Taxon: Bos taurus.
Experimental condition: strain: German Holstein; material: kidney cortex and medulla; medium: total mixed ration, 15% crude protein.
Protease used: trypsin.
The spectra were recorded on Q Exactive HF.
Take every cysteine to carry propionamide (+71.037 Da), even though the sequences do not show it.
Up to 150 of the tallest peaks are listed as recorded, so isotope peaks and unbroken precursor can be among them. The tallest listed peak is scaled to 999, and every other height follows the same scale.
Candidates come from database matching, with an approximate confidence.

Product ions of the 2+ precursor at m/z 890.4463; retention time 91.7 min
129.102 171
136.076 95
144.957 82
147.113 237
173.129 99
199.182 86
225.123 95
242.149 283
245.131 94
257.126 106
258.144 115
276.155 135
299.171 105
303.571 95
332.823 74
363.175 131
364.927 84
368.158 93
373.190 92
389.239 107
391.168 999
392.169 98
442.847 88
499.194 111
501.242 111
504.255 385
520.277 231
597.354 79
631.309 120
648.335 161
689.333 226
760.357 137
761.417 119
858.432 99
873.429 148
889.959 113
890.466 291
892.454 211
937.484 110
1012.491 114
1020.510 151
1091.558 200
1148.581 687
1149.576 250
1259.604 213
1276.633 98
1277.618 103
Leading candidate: unidentified
Measured neutral mass: 1778.878 Da